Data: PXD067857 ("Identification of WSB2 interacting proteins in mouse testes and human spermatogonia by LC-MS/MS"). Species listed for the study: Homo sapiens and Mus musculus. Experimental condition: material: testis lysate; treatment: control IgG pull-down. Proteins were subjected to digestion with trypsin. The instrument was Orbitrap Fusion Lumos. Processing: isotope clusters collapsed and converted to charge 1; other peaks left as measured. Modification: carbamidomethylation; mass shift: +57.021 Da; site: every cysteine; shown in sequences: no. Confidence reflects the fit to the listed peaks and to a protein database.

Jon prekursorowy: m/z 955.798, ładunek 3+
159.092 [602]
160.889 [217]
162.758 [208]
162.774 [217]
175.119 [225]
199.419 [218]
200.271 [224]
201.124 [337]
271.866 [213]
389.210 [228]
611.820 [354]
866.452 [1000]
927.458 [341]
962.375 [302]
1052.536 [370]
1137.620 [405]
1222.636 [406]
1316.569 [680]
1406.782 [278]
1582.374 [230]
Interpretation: QRPGQGLEWIGVIDPSDSYTNYNQK
Confidence: 60%
Competing matches: none of these, probability 40%
Matched peaks: b8 866.452, y11 1316.569, immonium W 159.092, b11 1222.636, b9 1052.536, b11(2+) 611.820, y3 389.210